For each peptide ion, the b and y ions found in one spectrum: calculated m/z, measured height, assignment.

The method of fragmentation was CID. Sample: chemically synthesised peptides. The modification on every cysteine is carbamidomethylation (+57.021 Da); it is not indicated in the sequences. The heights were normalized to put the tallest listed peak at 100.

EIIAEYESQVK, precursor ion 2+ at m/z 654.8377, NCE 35
243.134 16 b(2)
246.181 7 y(2)
356.218 16 b(3)
374.240 6 y(3)
427.255 6 b(4)
441.714 2 y(7) 2+
461.272 39 y(4)
477.232 8 y(8) 2+
533.774 21 y(9) 2+
556.298 19 b(5)
590.314 38 y(5)
719.361 9 b(6)
753.378 100 y(6)
848.404 16 b(7)
882.420 60 y(7)
935.436 8 b(8)
953.457 77 y(8)
1063.494 9 b(9)
1066.542 44 y(9)
1162.563 20 b(10)
1179.626 4 y(10)

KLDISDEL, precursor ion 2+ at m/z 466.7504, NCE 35
132.102 2 y(1)
242.186 5 b(2)
261.145 8 y(2)
336.682 2 b(6) 2+
357.213 8 b(3)
376.171 8 y(3)
401.203 14 b(7) 2+
470.297 2 b(4)
557.329 12 b(5)
576.288 6 y(5)
672.356 20 b(6)
691.314 5 y(6)
801.399 100 b(7)
804.399 2 y(7)

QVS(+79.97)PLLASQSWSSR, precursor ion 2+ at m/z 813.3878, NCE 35
262.151 2 y(2)
349.183 16 y(3)
395.133 7 b(3)
454.715 1 y(8) 2+
492.185 1 b(4)
511.257 2 y(9) 2+
535.262 12 y(4)
567.799 2 y(10) 2+
605.269 5 b(5)
616.325 14 y(11) 2+
622.294 26 y(5)
699.824 7 y(12) 2+
718.354 15 b(6)
749.359 7 y(13) 2+
750.353 15 y(6)
789.391 8 b(7)
837.385 57 y(7)
908.422 100 y(8)
1004.481 3 b(9)
1021.506 24 y(9)
1091.513 1 b(10)
1134.590 2 y(10)
1231.643 13 y(11)
1277.593 1 b(11)
1398.641 7 y(12)
1451.657 2 b(13)

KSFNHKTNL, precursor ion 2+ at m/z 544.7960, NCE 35
216.134 30 b(2)
246.145 25 y(2)
347.193 10 y(3)
475.287 30 y(4)
477.246 10 b(4)
479.249 55 b(8) 2+
480.749 100 y(8) 2+
612.346 20 y(5)
614.305 20 b(5)
726.389 15 y(6)
742.399 55 b(6)
843.447 10 b(7)
873.458 10 y(7)
960.490 65 y(8)